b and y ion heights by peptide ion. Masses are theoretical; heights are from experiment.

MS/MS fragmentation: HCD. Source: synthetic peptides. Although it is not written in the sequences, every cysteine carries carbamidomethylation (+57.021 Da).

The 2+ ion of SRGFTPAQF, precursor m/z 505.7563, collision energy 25
166.0863 (37) [y1]
244.1404 (1) [b2]
275.1426 (1) [b5²⁺]
294.1448 (19) [y2]
301.1619 (1) [b3]
323.6690 (44) [b6²⁺]
359.1876 (39) [b7²⁺]
365.1819 (1) [y3]
423.2169 (37) [b8²⁺]
448.2303 (7) [b4]
462.2347 (18) [y4]
462.2403 (18) [y8²⁺]
549.2780 (85) [b5]
563.2824 (2) [y5]
646.3307 (1) [b6]
717.3679 (100) [b7]
845.4265 (61) [b8]

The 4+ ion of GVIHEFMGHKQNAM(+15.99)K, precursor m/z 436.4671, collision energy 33
147.1128 (83) [y1]
157.0972 (76) [b2]
291.4851 (2) [y7³⁺]
294.1482 (20) [y2]
342.1792 (6) [b6²⁺]
365.1853 (11) [y3]
368.1945 (18) [y6²⁺]
403.1952 (9) [y10³⁺]
407.2401 (16) [b4]
436.7240 (48) [y7²⁺]
465.2347 (40) [y8²⁺]
479.2282 (11) [y4]
491.8957 (100) [y12³⁺]
529.5904 (23) [y13³⁺]
530.7549 (23) [y9²⁺]
536.2827 (14) [b5]
604.2892 (28) [y10²⁺]
607.2868 (21) [y5]
668.8105 (45) [y11²⁺]
683.3511 (14) [b6]
735.3818 (27) [y6]
737.3399 (15) [y12²⁺]
872.4407 (5) [y7]
929.4622 (7) [y8]

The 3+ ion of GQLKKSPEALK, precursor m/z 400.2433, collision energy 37
147.1128 (92) [y1]
186.0873 (100) [b2]
260.1969 (42) [y2]
279.1683 (44) [y5²⁺]
299.1714 (11) [b3]
331.2340 (49) [y3]
450.7793 (7) [y8²⁺]
460.2766 (32) [y4]
470.2665 (10) [b9²⁺]
555.3613 (5) [b5]
557.3293 (53) [y5]
642.3933 (11) [b6]
644.3614 (38) [y6]
772.4564 (25) [y7]
900.5513 (4) [y8]